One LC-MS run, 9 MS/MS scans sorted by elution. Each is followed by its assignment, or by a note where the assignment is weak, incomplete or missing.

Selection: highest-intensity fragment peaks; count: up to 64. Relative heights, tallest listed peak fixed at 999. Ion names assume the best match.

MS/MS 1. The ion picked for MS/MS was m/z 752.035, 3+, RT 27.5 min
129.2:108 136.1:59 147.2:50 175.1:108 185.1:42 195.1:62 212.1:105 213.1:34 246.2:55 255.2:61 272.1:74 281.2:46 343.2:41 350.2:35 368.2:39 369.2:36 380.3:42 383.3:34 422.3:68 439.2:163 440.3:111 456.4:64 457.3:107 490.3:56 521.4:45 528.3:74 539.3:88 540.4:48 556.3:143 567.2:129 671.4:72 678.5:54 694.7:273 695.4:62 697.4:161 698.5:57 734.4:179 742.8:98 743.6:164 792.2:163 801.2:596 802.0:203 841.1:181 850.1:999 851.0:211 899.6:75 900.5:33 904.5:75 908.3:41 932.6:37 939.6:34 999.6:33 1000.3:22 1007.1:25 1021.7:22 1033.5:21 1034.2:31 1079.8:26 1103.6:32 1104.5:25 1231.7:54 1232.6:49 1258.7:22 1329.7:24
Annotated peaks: y1 +R 175.1; y4 +PSP 456.4; y7 +PGS 697.4; y17^2 850.1; y17^3 567.2; b2 +NP 212.1; b5 +SSA 457.3; b6 +V 556.3; y2-NH3 255.2; y17-H2O^2 841.1; y22-H3PO4^2 1021.7; b2-NH3 195.1; b3-H2O 281.2; b4-H2O 368.2; b6-NH3 539.3; b20-H2O^2 939.6; a6 528.3; b5-H2O or y4-NH3 439.2; y17-H3PO4^2 or y16^2 801.2; y7+i 698.5
Rank 1: NPSSAVPPPAGSVKTS[Phospho]PGSPSPR (0.80)

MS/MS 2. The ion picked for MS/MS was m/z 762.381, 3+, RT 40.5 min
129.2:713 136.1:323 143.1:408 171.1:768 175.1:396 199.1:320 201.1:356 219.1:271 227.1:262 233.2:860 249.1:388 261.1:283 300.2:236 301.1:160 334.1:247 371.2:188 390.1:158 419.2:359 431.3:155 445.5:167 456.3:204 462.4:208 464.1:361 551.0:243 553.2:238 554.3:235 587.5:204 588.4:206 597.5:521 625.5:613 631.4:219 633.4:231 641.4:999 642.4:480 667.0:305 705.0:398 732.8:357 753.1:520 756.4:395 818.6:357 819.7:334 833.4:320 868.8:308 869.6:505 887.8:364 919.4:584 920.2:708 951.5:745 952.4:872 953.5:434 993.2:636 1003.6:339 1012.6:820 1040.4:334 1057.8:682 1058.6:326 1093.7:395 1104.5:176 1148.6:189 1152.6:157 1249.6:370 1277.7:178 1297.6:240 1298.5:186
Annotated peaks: y6 633.4; y10 1148.6; y11 +E 1277.7; y12^2 +M 705.0; y15^2 +TN[Deamidated]L 869.6; y16^2 +T 920.2; y19^2 +AEF 1093.7; b2 +VA 171.1; b3 +E 300.2; y1-H2O 129.2; a2 143.1; prec-H2O^3 756.4
Rank 1: VAEFTTN[Deamidated]LMEEEEKSKSLAK (0.70) / VAEFTTNLMEEEEKSKSLAK at M+1 (0.10)
The extra dalton could be deamidation or an isotope peak.
Organism: Mus musculus

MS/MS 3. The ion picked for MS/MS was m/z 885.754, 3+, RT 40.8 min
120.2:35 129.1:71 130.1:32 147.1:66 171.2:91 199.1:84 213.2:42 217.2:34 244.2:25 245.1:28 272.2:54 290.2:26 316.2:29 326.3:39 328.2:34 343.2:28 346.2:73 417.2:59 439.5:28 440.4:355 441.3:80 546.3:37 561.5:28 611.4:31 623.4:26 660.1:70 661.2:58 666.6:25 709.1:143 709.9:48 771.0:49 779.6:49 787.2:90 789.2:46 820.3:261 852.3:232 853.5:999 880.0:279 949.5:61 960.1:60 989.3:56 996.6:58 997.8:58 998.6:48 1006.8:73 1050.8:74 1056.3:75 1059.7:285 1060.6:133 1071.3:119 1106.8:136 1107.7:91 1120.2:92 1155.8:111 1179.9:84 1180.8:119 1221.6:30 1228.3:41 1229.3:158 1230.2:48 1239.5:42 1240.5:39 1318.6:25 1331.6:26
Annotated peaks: y1 +K 147.1; y3 +PV 343.2; y4 +P 440.4; y12^2 709.1; y19^2 1120.2; y20^2 +A 1155.8; y21^2 +F 1229.3; y22^3 +P 852.3; b2 +TP 199.1; b3 +F 346.2; b4 +A 417.2; b5 +E 546.3; b11 1239.5; y1-H2O 129.1; y3-NH3 326.3; y6-H3PO4 623.4; y18-H3PO4^2 1006.8; y19-H3PO4^2 1071.3; y20-H3PO4^2 1106.8; y21-H3PO4^3 787.2; b3-H2O 328.2; b19-H3PO4^2 1059.7; a2 171.2; prec-H3PO4^3 853.5; prec-H2O^3 880.0; imm(F) 120.2; y4+i 441.3; b11+i 1240.5
Rank 1: TPFAEDQLHTVPERSPENS[Phospho]PPVK (0.80) / TPFAEDQLHTVPERS[Phospho]PENSPPVK (0.20)
Localization is not certain.
Organism: Mus musculus

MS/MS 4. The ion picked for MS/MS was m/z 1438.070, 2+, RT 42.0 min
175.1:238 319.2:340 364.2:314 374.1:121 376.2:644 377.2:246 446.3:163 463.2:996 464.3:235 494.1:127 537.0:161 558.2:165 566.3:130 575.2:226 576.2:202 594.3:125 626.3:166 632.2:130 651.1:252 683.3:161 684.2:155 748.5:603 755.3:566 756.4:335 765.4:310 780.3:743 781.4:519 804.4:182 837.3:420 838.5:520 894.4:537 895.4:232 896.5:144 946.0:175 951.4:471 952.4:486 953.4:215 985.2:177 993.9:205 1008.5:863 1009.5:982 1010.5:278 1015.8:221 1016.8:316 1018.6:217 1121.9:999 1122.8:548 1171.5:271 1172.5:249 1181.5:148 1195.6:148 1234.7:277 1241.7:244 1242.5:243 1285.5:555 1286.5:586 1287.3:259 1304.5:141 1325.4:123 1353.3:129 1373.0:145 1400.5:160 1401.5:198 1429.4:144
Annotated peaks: y1 +R 175.1; y3 +GS 319.2; y4 +G 376.2; y5 +S 463.2; y6 +Y 626.3; y7 +G 683.3; y8 +P 780.3; y9 +G 837.3; y10 +G 894.4; y11 +G 951.4; y12 +G 1008.5; y13 +Y 1171.5; y15 +GG 1285.5; y16 +D 1400.5; y21^2 946.0; b10 765.4; b12 +GY 985.2; b15 +N[Deamidated]GF 1304.5; y5-NH3 446.3; y22-H2O^2 1018.6; b5-H2O 374.1; b8-H2O 575.2; b9-H2O 632.2; b11-H2O 804.4; b15-H2O 1286.5; prec-H2O^2 1429.4; y5+i 464.3; y10+i 895.4; y13+i 1172.5; b15-H2O+i 1287.3
Rank 1: GGGGYGGSGDGYN[Deamidated]GFGNDGGYGGGGPGYSGGSR (0.75) / GGGGYGGSGDGYNGFGNDGGYGGGGPGYSGGSR at M+1 (0.10) / GGGGYGGSGDGYNGFGN[Deamidated]DGGYGGGGPGYSGGSR (0.10)
Organism: Mus musculus

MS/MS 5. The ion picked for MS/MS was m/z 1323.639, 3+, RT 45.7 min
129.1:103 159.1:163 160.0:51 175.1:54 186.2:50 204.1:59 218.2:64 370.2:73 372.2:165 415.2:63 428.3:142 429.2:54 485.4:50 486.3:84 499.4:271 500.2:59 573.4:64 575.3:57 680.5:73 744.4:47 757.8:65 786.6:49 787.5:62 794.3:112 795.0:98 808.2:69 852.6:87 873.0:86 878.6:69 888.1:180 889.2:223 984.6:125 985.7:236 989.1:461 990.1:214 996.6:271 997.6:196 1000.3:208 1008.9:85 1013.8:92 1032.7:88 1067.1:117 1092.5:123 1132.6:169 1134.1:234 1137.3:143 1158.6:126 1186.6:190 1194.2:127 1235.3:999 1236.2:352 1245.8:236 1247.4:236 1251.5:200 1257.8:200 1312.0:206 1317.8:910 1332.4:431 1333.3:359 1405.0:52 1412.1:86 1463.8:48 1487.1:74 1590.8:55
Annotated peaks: y2 +AK 218.2; y4 +PI 428.3; y5 +A 499.4; y7^2 +ED 372.2; y10 +PGV 996.6; y14 1405.0; y16 +GE 1590.8; y20^2 985.7; y23^2 +PAQ[Deamidated] 1134.1; y28^2 1412.1; b3 +DLW 415.2; b4 +A 486.3; b5 +S 573.4; b28^2 1487.1; b36^3 1251.5; y1-H2O 129.1; imm(W) 159.1; y4+i 429.2; y5+i 500.2; y10+i 997.6
Rank 1: DLWASKSDNEETLGRPAQ[Deamidated]PPNAGESPHSPGVEDAPIAK (0.15) / DLWASKSDNEETLGRPAQPPNAGESPHSPGVEDAPIAK at M+1 (0.10) / DLWASKSDNEETLGRPAQPPN[Deamidated]AGESPHSPGVEDAPIAK (0.10)

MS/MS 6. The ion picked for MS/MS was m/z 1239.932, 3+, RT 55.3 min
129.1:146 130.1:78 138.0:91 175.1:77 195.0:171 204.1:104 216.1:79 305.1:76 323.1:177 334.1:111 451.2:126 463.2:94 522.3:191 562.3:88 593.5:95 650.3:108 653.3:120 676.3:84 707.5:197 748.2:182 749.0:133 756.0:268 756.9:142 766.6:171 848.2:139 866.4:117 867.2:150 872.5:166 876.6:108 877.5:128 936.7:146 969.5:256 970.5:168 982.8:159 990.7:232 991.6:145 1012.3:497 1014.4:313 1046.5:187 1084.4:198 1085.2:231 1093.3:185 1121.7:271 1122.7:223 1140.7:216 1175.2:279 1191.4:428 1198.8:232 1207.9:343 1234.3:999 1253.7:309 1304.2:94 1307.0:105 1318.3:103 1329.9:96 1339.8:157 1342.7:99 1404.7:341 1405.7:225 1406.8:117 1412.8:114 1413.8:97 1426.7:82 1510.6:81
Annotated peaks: y4 463.2; y5 +V 562.3; y9 876.6; y11 +GG 990.7; y15 1404.7; y18^2 +LSK 867.2; y28^2 1426.7; y34^3 1175.2; b2 +GH 195.0; b3 +Q 323.1; b4 +Q 451.2; b5 +A 522.3; b6 +Q 650.3; b8 +DT 866.4; b10 +SM 1084.4; b13^2 +ISE 707.5; b16^2 +QDS 872.5; b17^2 +Q 936.7; y1-H2O 129.1; b3-H2O 305.1; b7-NH3 748.2; y12 or b20^2 1093.3; y11+i 991.6; y15+i 1405.7
Rank 1: GHQQAQDTSMISEQDSQLLSKPLTCGGGSGIVQSTK at M+1 (0.65) / GHQQAQDTSMISEQDSQ[Deamidated]LLSKPLTCGGGSGIVQSTK (0.15) / GHQQAQDTSMISEQ[Deamidated]DSQLLSKPLTCGGGSGIVQSTK (0.05)
Organism: Mus musculus

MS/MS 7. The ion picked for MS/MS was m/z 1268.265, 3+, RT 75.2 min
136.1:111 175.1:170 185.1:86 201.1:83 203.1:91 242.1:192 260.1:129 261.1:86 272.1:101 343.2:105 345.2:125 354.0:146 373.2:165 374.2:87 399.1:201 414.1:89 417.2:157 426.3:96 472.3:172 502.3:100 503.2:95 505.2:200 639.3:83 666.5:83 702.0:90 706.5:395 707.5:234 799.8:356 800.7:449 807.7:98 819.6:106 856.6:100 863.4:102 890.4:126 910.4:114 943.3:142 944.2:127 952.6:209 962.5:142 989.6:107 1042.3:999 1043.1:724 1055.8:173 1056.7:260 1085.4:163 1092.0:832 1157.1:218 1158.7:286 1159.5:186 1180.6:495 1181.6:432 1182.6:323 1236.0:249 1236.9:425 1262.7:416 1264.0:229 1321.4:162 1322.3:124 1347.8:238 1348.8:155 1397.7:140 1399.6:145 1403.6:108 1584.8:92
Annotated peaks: y1 +R 175.1; y3 +NQ 417.2; y13^2 807.7; y3-H2O 399.1; y7-NH3 910.4; imm(Y) 136.1
Rank 1: HPVTGQFSSENSEYVLREEPHPHMSKPERNQR (0.60)

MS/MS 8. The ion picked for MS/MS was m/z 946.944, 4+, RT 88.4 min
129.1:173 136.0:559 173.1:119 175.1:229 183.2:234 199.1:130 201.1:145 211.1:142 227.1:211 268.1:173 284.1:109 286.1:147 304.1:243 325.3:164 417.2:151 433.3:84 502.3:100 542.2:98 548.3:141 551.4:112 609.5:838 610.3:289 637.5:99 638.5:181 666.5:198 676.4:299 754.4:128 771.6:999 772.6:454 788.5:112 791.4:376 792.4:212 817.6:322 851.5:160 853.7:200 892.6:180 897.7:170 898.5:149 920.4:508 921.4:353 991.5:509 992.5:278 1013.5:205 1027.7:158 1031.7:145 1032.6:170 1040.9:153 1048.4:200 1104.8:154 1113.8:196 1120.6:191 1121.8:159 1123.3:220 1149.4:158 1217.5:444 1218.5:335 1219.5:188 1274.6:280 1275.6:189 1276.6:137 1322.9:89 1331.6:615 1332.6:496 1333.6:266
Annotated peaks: y3 +LER 417.2; y4 +M 548.3; y5 +Q 676.4; y6 +D 791.4; y7 +E 920.4; y8 +A 991.5; y9 +E 1120.6; y10 +P 1217.5; y10^2 609.5; y11 +G 1274.6; y14^2 +PLG 771.6; b4 433.3; b7 +QNL 788.5; y1 or b2 175.1; b3-H2O or y2-H2O 286.1; y2 or b3 304.1; y12^2 or b12^2 666.5; y12 or b12 1331.6; imm(Y) 136.0; y6+i 792.4; y7+i 921.4; y8+i 992.5; y9+i 1121.8; y10+i 1218.5; y11+i 1275.6
Rank 1: SSEEQNLESLITFKEESQYPLGGPEAEDQMLER at M+1 (0.85)
Modifications: none; Molecular formula: C161H251N41O62S; Organism: Mus musculus

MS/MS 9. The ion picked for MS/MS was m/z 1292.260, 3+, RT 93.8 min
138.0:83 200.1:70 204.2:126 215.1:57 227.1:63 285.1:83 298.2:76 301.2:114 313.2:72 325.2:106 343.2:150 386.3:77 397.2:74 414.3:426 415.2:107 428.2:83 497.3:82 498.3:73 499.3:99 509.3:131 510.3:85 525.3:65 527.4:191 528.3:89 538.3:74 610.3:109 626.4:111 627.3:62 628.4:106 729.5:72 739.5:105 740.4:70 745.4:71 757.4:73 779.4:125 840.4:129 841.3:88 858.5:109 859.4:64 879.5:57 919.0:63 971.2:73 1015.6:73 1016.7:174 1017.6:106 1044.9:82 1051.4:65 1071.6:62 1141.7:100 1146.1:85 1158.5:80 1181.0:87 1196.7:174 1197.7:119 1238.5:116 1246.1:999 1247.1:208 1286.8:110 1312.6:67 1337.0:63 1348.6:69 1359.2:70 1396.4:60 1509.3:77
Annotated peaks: y4 538.3; y7 +VLQ[Deamidated] 879.5; y15^2 919.0; y21^2 1246.1; y24^2 +NSV 1396.4; y26^2 +PE 1509.3; b2 +LT 215.1; b3 +Q 343.2; b4 +A 414.3; b5 +I 527.4; b6 +T 628.4; b7 +E 757.4; b8 +T 858.5; b3-H2O 325.2; b4-NH3 397.2; b6-H2O 610.3; b8-H2O 840.4; a4 386.3; a5 499.3; a7 729.5; y12^2 or b7-H2O 739.5; b4+i 415.2; b5+i 528.3; b8-H2O+i 841.3; b8+i 859.4
Rank 1: LTQAITETPENSVPEAEVEDDEGWMSHVLQ[Deamidated]FEDK (0.50)

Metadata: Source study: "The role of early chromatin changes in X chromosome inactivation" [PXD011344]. The sample was sourced from Mus musculus. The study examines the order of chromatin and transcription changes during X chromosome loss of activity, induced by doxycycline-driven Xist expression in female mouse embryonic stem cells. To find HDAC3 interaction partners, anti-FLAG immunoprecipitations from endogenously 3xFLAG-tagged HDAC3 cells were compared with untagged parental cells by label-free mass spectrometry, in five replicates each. Sample conditions: strain: TX1072 female embryonic stem cell line or derived clone; material: embryonic stem cell nuclear extract; extract: anti-FLAG immunoprecipitation, on-bead digest. The sample was digested using trypsin. Fragmentation: HCD; instrument: Orbitrap Fusion. Fragment masses are of low resolution, good to about 0.5 m/z.